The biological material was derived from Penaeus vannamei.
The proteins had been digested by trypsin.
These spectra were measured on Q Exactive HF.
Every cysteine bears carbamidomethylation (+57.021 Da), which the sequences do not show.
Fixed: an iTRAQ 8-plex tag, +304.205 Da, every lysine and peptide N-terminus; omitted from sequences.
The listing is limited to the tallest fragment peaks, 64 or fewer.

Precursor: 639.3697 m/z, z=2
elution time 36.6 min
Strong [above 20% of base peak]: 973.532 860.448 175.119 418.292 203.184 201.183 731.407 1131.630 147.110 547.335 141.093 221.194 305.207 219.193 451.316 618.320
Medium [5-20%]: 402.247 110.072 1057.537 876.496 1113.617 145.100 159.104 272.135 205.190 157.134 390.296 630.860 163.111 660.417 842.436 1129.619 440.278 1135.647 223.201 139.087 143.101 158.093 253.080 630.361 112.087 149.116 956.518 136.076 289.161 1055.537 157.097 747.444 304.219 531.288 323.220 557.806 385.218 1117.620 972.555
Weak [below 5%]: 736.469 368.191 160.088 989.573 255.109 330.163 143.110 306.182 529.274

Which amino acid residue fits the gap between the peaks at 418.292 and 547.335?
Spacing 129.043 -> glutamate (E), residue mass 129.043.

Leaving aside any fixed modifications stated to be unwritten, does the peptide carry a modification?
Modifications to report: none.

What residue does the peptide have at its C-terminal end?
The residue is arginine (R).

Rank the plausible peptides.
IEISELNR [0.99]

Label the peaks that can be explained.
112.087 -> imm(R-NH3); 158.093 -> y1-NH3; 175.119 -> y1; 272.135 -> y2-NH3; 289.161 -> y2; 330.163 -> internal-EIS; 385.218 -> y3-NH3; 390.296 -> a1; 402.247 -> y3; 418.292 -> b1; 531.288 -> y4; 547.335 -> b2; 618.320 -> y5; 630.361 -> prec-H2O++; 630.860 -> prec-NH3++; 660.417 -> b3; 731.407 -> y6; 747.444 -> b4; 842.436 -> y7-H2O; 860.448 -> y7; 876.496 -> b5; 989.573 -> b6

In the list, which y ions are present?
y1, y2, y3, y4, y5, y6 and y7.